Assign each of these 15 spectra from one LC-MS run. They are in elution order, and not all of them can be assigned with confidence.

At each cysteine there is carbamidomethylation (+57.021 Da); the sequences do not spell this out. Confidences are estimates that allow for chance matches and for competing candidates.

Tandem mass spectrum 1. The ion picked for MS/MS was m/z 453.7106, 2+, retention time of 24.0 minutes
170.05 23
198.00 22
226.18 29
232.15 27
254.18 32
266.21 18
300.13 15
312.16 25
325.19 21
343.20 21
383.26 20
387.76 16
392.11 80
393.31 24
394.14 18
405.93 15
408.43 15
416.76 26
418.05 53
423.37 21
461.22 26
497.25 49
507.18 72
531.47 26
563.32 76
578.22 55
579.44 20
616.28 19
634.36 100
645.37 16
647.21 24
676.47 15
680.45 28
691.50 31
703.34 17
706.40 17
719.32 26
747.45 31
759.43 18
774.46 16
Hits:
  QSLADCGR (fairly confident)
Modifications: only the fixed ones
Bonds covered: 5 of 7
Measured neutral mass: 905.407 Da
Order not shown by the fragments: Q1-S2, G7-R8
Fragment annotation:
170.05 23 ?
198.00 22 b2-H2O
226.18 29 ?
232.15 27 y2
254.18 32 y4²⁺
266.21 18 ?
300.13 15 ?
312.16 25 b3-NH3
325.19 21 ?
343.20 21 ?
383.26 20 b4-NH3
387.76 16 ?
392.11 80 y3
393.31 24 y3 iso1
394.14 18 ?
405.93 15 ?
408.43 15 ?
416.76 26 ?
418.05 53 ?
423.37 21 ?
461.22 26 ?
497.25 49 b5-H2O
507.18 72 y4
531.47 26 ?
563.32 76 ?
578.22 55 y5
579.44 20 ?
616.28 19 ?
634.36 100 ?
645.37 16 ?
647.21 24 ?
676.47 15 ?
680.45 28 ?
691.50 31 y6
703.34 17 ?
706.40 17 ?
719.32 26 ?
747.45 31 ?
759.43 18 ?
774.46 16 ?

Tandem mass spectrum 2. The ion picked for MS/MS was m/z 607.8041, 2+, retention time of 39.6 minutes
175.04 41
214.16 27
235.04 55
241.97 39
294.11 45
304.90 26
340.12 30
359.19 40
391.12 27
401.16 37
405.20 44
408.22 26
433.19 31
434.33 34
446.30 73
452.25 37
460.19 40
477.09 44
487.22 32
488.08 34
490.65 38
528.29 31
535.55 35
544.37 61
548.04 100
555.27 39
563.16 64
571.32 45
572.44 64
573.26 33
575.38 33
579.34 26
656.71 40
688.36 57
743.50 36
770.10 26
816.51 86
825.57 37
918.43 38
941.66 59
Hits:
  TCHQEISALR (fairly confident)
Modifications: only the fixed ones
Bonds covered: 5 of 9
Measured neutral mass: 1213.594 Da
Order not shown by the fragments: T1-H3, E5-I6, A8-L9
Fragment annotation:
175.04 41 y1
214.16 27 ?
235.04 55 ?
241.97 39 ?
294.11 45 ?
304.90 26 ?
340.12 30 ?
359.19 40 y3
391.12 27 ?
401.16 37 ?
405.20 44 ?
408.22 26 ?
433.19 31 ?
434.33 34 ?
446.30 73 y4
452.25 37 ?
460.19 40 ?
477.09 44 ?
487.22 32 ?
488.08 34 ?
490.65 38 ?
528.29 31 ?
535.55 35 ?
544.37 61 ?
548.04 100 ?
555.27 39 ?
563.16 64 ?
571.32 45 ?
572.44 64 ?
573.26 33 ?
575.38 33 ?
579.34 26 ?
656.71 40 ?
688.36 57 y6
743.50 36 ?
770.10 26 ?
816.51 86 y7
825.57 37 ?
918.43 38 ?
941.66 59 ?

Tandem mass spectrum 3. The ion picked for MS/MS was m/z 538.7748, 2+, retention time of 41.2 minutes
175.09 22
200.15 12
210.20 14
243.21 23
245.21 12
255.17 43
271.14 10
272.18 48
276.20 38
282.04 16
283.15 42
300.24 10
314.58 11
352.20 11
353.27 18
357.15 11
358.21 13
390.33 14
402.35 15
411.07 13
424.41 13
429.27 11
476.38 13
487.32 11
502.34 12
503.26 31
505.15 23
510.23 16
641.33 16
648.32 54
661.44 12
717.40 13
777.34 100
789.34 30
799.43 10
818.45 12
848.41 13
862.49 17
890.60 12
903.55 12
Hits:
  WLEEESKR (fairly confident)
Modifications: none
Bonds covered: 5 of 7
Measured neutral mass: 1075.535 Da
Order not shown by the fragments: S6-K7
Fragment annotation:
175.09 22 y1
200.15 12 ?
210.20 14 ?
243.21 23 ?
245.21 12 ?
255.17 43 ?
271.14 10 ?
272.18 48 a2
276.20 38 ?
282.04 16 b2-H2O
283.15 42 ?
300.24 10 b2
314.58 11 ?
352.20 11 ?
353.27 18 ?
357.15 11 ?
358.21 13 ?
390.33 14 y3
402.35 15 ?
411.07 13 b3-H2O
424.41 13 ?
429.27 11 b3
476.38 13 ?
487.32 11 ?
502.34 12 y4-NH3
503.26 31 ?
505.15 23 ?
510.23 16 ?
641.33 16 ?
648.32 54 y5
661.44 12 ?
717.40 13 ?
777.34 100 y6
789.34 30 ?
799.43 10 ?
818.45 12 ?
848.41 13 ?
862.49 17 ?
890.60 12 y7
903.55 12 ?

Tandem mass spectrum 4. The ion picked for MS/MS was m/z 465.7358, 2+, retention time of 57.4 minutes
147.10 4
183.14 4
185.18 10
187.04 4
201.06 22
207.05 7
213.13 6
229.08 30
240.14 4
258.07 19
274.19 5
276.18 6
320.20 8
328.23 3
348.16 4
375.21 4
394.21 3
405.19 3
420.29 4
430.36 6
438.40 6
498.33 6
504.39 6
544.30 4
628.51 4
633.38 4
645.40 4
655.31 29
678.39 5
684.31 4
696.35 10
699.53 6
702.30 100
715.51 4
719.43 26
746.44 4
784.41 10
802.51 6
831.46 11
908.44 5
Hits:
  VEGFTYSK (fairly confident)
Modifications: none
Bonds covered: 5 of 7
Measured neutral mass: 929.457 Da
Order not shown by the fragments: T5-S7
Fragment annotation:
147.10 4 y1
183.14 4 ?
185.18 10 ?
187.04 4 ?
201.06 22 a2
207.05 7 ?
213.13 6 ?
229.08 30 b2
240.14 4 ?
258.07 19 a3
274.19 5 ?
276.18 6 ?
320.20 8 ?
328.23 3 ?
348.16 4 ?
375.21 4 ?
394.21 3 ?
405.19 3 ?
420.29 4 ?
430.36 6 ?
438.40 6 ?
498.33 6 y4
504.39 6 ?
544.30 4 ?
628.51 4 ?
633.38 4 ?
645.40 4 y5
655.31 29 ?
678.39 5 ?
684.31 4 y6-H2O
696.35 10 ?
699.53 6 ?
702.30 100 y6
715.51 4 ?
719.43 26 ?
746.44 4 ?
784.41 10 b7
802.51 6 ?
831.46 11 y7
908.44 5 ?

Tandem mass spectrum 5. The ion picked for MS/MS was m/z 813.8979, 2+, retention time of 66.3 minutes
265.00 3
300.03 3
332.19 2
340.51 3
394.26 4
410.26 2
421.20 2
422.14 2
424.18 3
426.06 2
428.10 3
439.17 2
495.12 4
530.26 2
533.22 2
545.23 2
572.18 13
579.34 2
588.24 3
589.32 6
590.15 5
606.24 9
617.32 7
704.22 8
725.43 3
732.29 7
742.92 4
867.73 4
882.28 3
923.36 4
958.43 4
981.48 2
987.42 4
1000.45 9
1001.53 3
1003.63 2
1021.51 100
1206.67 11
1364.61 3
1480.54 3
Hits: no confident match
Measured neutral mass: 1625.781 Da

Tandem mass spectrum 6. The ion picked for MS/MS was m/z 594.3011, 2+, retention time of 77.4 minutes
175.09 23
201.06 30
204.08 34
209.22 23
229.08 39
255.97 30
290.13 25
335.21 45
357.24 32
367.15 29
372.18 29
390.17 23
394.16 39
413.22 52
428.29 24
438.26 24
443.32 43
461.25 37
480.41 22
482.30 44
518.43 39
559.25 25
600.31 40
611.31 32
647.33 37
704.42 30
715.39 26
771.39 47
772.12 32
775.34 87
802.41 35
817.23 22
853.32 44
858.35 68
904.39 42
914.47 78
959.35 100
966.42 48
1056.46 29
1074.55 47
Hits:
  VAIEGAEIDDR (fairly confident)
Modifications: none
Bonds covered: 6 of 10
Measured neutral mass: 1186.588 Da
Order not shown by the fragments: V1-I3, G5-A6, I8-D9
Fragment annotation:
175.09 23 y1
201.06 30 ?
204.08 34 ?
209.22 23 ?
229.08 39 ?
255.97 30 ?
290.13 25 y2
335.21 45 ?
357.24 32 ?
367.15 29 ?
372.18 29 ?
390.17 23 ?
394.16 39 ?
413.22 52 b4
428.29 24 ?
438.26 24 ?
443.32 43 ?
461.25 37 ?
480.41 22 ?
482.30 44 ?
518.43 39 y4
559.25 25 ?
600.31 40 ?
611.31 32 ?
647.33 37 y5
704.42 30 ?
715.39 26 ?
771.39 47 ?
772.12 32 ?
775.34 87 y7
802.41 35 ?
817.23 22 ?
853.32 44 ?
858.35 68 ?
904.39 42 y8
914.47 78 ?
959.35 100 ?
966.42 48 ?
1056.46 29 ?
1074.55 47 ?

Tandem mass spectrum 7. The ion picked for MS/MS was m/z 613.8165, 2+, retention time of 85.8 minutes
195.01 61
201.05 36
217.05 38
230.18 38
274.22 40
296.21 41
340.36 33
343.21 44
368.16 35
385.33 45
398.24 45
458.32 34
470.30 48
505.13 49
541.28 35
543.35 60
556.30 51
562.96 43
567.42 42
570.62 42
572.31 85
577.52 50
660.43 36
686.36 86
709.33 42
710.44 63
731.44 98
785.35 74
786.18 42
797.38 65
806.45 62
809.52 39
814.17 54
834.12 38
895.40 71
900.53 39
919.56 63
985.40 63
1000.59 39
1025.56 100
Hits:
  QLAEVNAYYR (leaning)
Measured neutral mass: 1225.618 Da
Fragment annotation:
195.01 61 ?
201.05 36 ?
217.05 38 ?
230.18 38 ?
274.22 40 ?
296.21 41 ?
340.36 33 ?
343.21 44 ?
368.16 35 ?
385.33 45 ?
398.24 45 ?
458.32 34 ?
470.30 48 ?
505.13 49 ?
541.28 35 b5
543.35 60 ?
556.30 51 ?
562.96 43 ?
567.42 42 ?
570.62 42 ?
572.31 85 y4
577.52 50 ?
660.43 36 ?
686.36 86 y5
709.33 42 ?
710.44 63 ?
731.44 98 ?
785.35 74 y6
786.18 42 y6 iso1
797.38 65 ?
806.45 62 ?
809.52 39 ?
814.17 54 ?
834.12 38 ?
895.40 71 ?
900.53 39 ?
919.56 63 ?
985.40 63 y8
1000.59 39 ?
1025.56 100 ?

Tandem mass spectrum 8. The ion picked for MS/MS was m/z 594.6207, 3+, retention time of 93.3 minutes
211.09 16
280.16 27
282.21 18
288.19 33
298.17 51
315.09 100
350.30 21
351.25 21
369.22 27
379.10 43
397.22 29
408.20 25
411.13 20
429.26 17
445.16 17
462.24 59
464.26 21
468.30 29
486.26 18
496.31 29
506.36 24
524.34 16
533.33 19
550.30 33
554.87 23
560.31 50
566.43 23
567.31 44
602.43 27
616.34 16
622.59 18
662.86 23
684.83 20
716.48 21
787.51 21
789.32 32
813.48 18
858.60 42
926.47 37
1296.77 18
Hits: no peptide assigned
Measured neutral mass: 1780.840 Da

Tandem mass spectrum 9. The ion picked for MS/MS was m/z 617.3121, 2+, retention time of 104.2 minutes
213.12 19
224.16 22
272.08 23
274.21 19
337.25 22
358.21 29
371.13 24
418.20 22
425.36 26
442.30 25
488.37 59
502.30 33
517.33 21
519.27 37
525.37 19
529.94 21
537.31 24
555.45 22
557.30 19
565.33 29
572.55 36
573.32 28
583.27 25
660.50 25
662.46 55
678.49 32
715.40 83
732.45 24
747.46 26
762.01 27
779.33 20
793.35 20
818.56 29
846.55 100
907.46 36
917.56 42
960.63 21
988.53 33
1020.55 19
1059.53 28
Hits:
  ANMAMVQDVVR (fairly confident)
Modifications: none
Bonds covered: 6 of 10
Measured neutral mass: 1232.610 Da
Order not shown by the fragments: A1-M3, V6-Q7, D8-V9
Fragment annotation:
213.12 19 ?
224.16 22 ?
272.08 23 ?
274.21 19 y2
337.25 22 ?
358.21 29 y6²⁺
371.13 24 b4-NH3
418.20 22 ?
425.36 26 ?
442.30 25 ?
488.37 59 y4
502.30 33 ?
517.33 21 ?
519.27 37 b5
525.37 19 ?
529.94 21 ?
537.31 24 ?
555.45 22 ?
557.30 19 ?
565.33 29 ?
572.55 36 ?
573.32 28 ?
583.27 25 ?
660.50 25 ?
662.46 55 ?
678.49 32 ?
715.40 83 y6
732.45 24 ?
747.46 26 ?
762.01 27 ?
779.33 20 ?
793.35 20 ?
818.56 29 ?
846.55 100 y7
907.46 36 ?
917.56 42 y8
960.63 21 b9
988.53 33 ?
1020.55 19 ?
1059.53 28 b10

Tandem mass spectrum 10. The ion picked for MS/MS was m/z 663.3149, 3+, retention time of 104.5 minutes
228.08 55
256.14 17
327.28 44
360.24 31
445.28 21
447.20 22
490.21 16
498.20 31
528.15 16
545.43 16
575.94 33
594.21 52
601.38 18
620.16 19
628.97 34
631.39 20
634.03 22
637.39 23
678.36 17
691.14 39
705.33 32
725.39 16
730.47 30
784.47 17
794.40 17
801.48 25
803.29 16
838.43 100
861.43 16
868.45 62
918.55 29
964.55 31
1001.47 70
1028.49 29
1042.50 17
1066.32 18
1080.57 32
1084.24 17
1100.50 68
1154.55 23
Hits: no reliable match
Measured neutral mass: 1986.923 Da

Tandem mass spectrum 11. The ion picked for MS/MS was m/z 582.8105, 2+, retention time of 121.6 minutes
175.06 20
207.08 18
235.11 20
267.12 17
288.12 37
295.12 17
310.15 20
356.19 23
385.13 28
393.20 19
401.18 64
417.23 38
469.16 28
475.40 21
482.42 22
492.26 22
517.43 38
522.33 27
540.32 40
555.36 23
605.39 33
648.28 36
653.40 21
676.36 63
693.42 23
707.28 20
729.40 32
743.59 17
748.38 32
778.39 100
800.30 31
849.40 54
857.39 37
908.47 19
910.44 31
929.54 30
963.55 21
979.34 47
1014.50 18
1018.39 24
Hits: none found
Measured neutral mass: 1163.606 Da

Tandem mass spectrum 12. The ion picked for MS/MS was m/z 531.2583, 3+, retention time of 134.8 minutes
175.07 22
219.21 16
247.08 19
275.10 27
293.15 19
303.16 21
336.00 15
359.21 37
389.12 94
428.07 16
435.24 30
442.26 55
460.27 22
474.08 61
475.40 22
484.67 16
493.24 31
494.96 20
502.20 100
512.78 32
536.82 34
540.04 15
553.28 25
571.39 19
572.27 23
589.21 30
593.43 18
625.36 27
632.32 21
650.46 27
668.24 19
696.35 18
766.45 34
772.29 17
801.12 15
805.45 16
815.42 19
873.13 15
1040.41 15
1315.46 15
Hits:
  EYNLSGLFDGHSPR (confident)
Modifications: none
Bonds covered: 9 of 13
Measured neutral mass: 1590.753 Da
Order not shown by the fragments: E1-Y2, G6-L7, G10-H11, S12-P13
Fragment annotation:
175.07 22 y1
219.21 16 ?
247.08 19 ?
275.10 27 b2-H2O
293.15 19 b2
303.16 21 ?
336.00 15 ?
359.21 37 y3
389.12 94 b7²⁺ or b3-H2O
428.07 16 ?
435.24 30 ?
442.26 55 ?
460.27 22 ?
474.08 61 ?
475.40 22 ?
484.67 16 ?
493.24 31 y9²⁺
494.96 20 ?
502.20 100 b4-H2O
512.78 32 ?
536.82 34 y10²⁺
540.04 15 b10-H2O²⁺
553.28 25 y5
571.39 19 ?
572.27 23 ?
589.21 30 b5-H2O
593.43 18 y11²⁺
625.36 27 ?
632.32 21 ?
650.46 27 y12²⁺
668.24 19 y6
696.35 18 ?
766.45 34 ?
772.29 17 ?
801.12 15 ?
805.45 16 ?
815.42 19 y7
873.13 15 ?
1040.41 15 ?
1315.46 15 ?

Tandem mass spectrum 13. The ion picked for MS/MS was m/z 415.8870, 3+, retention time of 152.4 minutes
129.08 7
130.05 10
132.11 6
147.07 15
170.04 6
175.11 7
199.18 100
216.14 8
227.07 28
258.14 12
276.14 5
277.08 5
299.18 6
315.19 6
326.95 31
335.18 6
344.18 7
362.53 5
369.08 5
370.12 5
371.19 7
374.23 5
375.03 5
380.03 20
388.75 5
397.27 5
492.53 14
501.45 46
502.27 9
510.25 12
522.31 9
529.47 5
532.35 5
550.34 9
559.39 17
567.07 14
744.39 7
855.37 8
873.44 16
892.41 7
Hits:
  QEDRSAVALEK (leaning)
Measured neutral mass: 1244.639 Da
Fragment annotation:
129.08 7 y1-H2O
130.05 10 ?
132.11 6 ?
147.07 15 y1
170.04 6 ?
175.11 7 ?
199.18 100 ?
216.14 8 ?
227.07 28 ?
258.14 12 b2
276.14 5 y2
277.08 5 ?
299.18 6 ?
315.19 6 ?
326.95 31 ?
335.18 6 b6-H2O²⁺
344.18 7 b6²⁺
362.53 5 ?
369.08 5 ?
370.12 5 ?
371.19 7 y3-H2O
374.23 5 ?
375.03 5 ?
380.03 20 ?
388.75 5 ?
397.27 5 ?
492.53 14 ?
501.45 46 ?
502.27 9 ?
510.25 12 ?
522.31 9 ?
529.47 5 ?
532.35 5 ?
550.34 9 b10²⁺ or y10-H2O²⁺
559.39 17 y5 or y10²⁺
567.07 14 ?
744.39 7 ?
855.37 8 ?
873.44 16 y8
892.41 7 ?

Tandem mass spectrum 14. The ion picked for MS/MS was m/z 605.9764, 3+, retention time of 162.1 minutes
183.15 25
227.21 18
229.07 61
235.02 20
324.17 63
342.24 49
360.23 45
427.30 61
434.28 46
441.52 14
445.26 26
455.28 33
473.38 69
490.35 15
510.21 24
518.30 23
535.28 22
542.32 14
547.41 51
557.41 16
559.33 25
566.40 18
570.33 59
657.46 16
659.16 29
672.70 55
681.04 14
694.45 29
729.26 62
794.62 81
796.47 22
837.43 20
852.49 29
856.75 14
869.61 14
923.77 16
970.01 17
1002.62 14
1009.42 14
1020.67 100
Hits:
  LDMLWHPAGTFLCVR (confident)
Modifications: only the fixed ones
Bonds covered: 8 of 14
Measured neutral mass: 1814.907 Da
Order not shown by the fragments: L1-D2, W5-H6, P7-A8, G9-T10, C13-R15
Fragment annotation:
183.15 25 ?
227.21 18 ?
229.07 61 b2
235.02 20 ?
324.17 63 ?
342.24 49 b3-H2O
360.23 45 b3
427.30 61 ?
434.28 46 y3
441.52 14 ?
445.26 26 ?
455.28 33 b4-H2O
473.38 69 b4
490.35 15 ?
510.21 24 ?
518.30 23 ?
535.28 22 ?
542.32 14 ?
547.41 51 y4
557.41 16 ?
559.33 25 ?
566.40 18 ?
570.33 59 ?
657.46 16 ?
659.16 29 ?
672.70 55 y11²⁺
681.04 14 ?
694.45 29 y5
729.26 62 y12²⁺
794.62 81 y13²⁺
796.47 22 b6
837.43 20 ?
852.49 29 y7
856.75 14 ?
869.61 14 ?
923.77 16 ?
970.01 17 ?
1002.62 14 y9-H2O
1009.42 14 ?
1020.67 100 y9

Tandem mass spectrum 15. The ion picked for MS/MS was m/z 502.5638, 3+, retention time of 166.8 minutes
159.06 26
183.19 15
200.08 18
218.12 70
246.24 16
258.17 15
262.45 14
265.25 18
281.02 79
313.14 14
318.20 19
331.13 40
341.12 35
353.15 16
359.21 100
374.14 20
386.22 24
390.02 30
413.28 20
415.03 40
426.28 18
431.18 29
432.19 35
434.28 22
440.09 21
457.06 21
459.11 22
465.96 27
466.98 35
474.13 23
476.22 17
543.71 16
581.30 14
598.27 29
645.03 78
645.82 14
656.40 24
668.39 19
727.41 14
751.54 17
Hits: unidentified
Measured neutral mass: 1504.670 Da

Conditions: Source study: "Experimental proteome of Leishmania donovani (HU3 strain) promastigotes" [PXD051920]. The material is from Leishmania donovani. Conditions of this sample: strain: HU3; material: promastigote cells; time: mid-logarithmic growth phase; medium: RPMI with 10% fetal bovine serum and hemin. Digestion was done with trypsin. Analysis was carried out on LTQ Orbitrap Velos. The fragment scans are low resolution (about ±0.5 m/z).